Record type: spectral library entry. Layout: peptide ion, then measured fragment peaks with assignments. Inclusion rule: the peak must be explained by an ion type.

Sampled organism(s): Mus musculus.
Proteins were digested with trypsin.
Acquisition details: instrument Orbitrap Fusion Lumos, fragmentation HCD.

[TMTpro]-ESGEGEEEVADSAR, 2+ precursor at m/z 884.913
[112.087,4] <immonium R-17>,
[158.092,11] <y1-17>,
[159.076,5] <int. SA>,
[175.119,42] <y1>,
[187.071,11] <int. GE>,
[229.130,6] <y2-17>,
[259.092,5] <int. EE>,
[305.214,8] <cleaved tag>,
[333.189,100] <y3>,
[406.261,11] <a1>,
[434.258,23] <b1>,
[448.214,8] <y4>,
[519.252,6] <y5>,
[521.290,11] <b2>,
[618.317,14] <y6>,
[679.357,4] <a4>,
[707.350,11] <b4>,
[747.359,10] <y7>,
[876.407,20] <y8>,
[893.418,6] <b6>,
[1022.461,10] <b7>,
[1062.476,16] <y10>,
[1063.474,18] <y10 M+1>,
[1133.490,6] <b8-18>,
[1151.499,13] <b8>,
[1152.503,14] <b8 M+1>,
[1250.567,5] <b9>,
[1335.557,7] <y13>
Chance of being right: 99%

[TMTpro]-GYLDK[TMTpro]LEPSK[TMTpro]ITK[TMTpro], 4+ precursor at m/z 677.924
[305.215,47] <cleaved tag>,
[362.237,13] <b1>,
[451.320,45] <y1>,
[497.305,9] <a2>,
[525.299,24] <b2>,
[552.368,57] <y2>,
[593.359,28] <b5^2>,
[638.383,22] <b3>,
[641.424,100] <y6^2>,
[649.903,28] <b6^2>,
[652.760,20] <y9^3>,
[665.452,28] <y3>,
[682.080,12] <b10^3>,
[705.946,10] <y7^2>,
[714.424,71] <b7^2>,
[719.774,10] <b11^3>,
[753.409,78] <b4>,
[762.488,11] <y8^2>,
[1281.844,31] <y6>,
[1427.838,18] <b7>
Chance of being right: 99%

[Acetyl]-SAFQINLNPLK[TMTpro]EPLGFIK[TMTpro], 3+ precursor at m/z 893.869
[101.071,9] <immonium Q>,
[120.081,100] <immonium F>,
[183.076,22] <b2-18>,
[183.149,13] <int. PL-28>,
[191.118,9] <int. AF-28>,
[200.140,7] <int. IN-28>,
[211.145,8] <int. PL>,
[214.155,7] <int. QI-28>,
[219.112,10] <int. AF>,
[228.134,16] <int. IN>,
[242.149,7] <int. QI>,
[268.166,11] <int. PLG>,
[276.134,43] <int. FQ>,
[305.215,32] <cleaved tag>,
[320.161,19] <a3>,
[325.186,6] <int. LNP>,
[347.172,14] <int. AFQ>,
[348.155,72] <b3>,
[356.193,7] <int. QIN>,
[415.234,6] <int. PLGF>,
[451.320,87] <y1>,
[476.214,39] <b4>,
[562.353,14] <int. K[TMTpro]E>,
[564.405,40] <y2>,
[589.298,29] <b5>,
[643.445,26] <int. PLK[TMTpro]>,
[711.473,15] <y3>,
[757.490,10] <int. NPLK[TMTpro]>,
[768.495,44] <y4>,
[770.497,10] <y8^2>,
[772.484,36] <int. PLK[TMTpro]E>,
[816.427,16] <b7>,
[875.562,42] <y10^2>,
[881.584,8] <y5>,
[932.579,12] <y11^2>,
[978.630,64] <y6>,
[1089.664,15] <y7-18>,
[1107.677,14] <y7>
Chance of being right: 90%